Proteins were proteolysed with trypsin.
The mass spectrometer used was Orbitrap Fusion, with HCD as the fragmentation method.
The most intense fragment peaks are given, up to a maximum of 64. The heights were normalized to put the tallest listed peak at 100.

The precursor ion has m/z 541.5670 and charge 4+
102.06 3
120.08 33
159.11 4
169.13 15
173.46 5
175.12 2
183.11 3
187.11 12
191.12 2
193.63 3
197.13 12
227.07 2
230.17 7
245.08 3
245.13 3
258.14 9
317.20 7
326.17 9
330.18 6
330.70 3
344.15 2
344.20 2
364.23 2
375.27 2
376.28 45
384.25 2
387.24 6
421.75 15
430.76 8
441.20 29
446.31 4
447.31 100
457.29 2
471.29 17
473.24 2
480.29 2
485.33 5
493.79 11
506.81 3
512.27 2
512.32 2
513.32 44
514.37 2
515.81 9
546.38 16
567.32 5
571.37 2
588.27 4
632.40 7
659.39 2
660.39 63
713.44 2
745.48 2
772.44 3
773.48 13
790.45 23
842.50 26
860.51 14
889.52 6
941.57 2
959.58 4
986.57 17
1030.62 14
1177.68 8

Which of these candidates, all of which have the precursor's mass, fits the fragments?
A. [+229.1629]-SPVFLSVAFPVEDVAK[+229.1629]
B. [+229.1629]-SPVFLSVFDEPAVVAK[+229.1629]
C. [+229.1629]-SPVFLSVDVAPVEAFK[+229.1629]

A
Matched fragment ions of the b and y series: 16 for A, 9 for B and 7 for C.

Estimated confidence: confident, 99%
Peak annotations:
- 102.06: E immonium
- 120.08: F immonium
- 159.11: internal SV-CO
- 169.13: internal PV-CO
- 187.11: internal SV
- 197.13: internal PV
- 227.07: internal ED-H2O
- 230.17: tag ion
- 245.08: internal ED
- 245.13: internal FP
- 258.14: internal SVA
- 317.20: b(1)
- 326.17: internal PVE
- 344.15: internal VED
- 344.20: internal PVF
- 376.28: y(1)
- 441.20: internal PVED
- 447.31: y(2)
- 473.24: internal FPVE
- 485.33: a(3)
- 493.79: y(7)++
- 513.32: b(3)
- 546.38: y(3)
- 567.32: y(8)++
- 632.40: a(4)
- 660.39: b(4)
- 745.48: a(5)
- 772.44: y(5)-H2O
- 773.48: b(5)
- 790.45: y(5)
- 842.50: b(6)-H2O
- 860.51: b(6)
- 889.52: y(6)
- 941.57: b(7)-H2O
- 959.58: b(7)
- 986.57: y(7)
- 1030.62: b(8)
- 1177.68: b(9)